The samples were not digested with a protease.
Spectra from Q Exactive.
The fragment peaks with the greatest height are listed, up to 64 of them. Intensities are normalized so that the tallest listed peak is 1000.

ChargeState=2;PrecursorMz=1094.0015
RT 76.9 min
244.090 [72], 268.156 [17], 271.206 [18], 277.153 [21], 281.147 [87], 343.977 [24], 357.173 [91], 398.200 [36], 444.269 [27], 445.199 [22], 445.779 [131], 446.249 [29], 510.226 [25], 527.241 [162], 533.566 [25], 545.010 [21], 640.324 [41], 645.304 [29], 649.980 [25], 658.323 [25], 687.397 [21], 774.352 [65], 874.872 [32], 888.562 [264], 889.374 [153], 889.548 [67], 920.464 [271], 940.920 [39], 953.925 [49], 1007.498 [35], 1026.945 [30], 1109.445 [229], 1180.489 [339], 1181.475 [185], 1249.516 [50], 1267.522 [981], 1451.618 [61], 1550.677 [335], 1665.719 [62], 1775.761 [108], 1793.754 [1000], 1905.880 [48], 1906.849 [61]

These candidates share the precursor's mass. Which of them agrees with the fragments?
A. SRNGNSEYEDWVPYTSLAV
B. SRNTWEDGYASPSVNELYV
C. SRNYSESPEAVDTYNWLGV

Answer: B (SRNTWEDGYASPSVNELYV).

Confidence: 0.99
Assignments: 244.09 (internal-NE), 277.15 (internal-LY), 281.15 (y2), 357.17 (internal-NEL), 398.20 (internal-PSVN), 527.24 (internal-PSVNE), 640.32 (internal-PSVNEL), 645.30 (b5), 774.35 (b6), 889.37 (b7), 920.46 (y8), 953.93 (b17²⁺), 1007.50 (y9), 1026.95 (b18-NH3²⁺), 1109.45 (b9), 1180.49 (b10), 1249.52 (b11-H2O), 1267.52 (b11), 1451.62 (b13), 1550.68 (b14), 1775.76 (b16-H2O), 1793.75 (b16), 1906.85 (b17)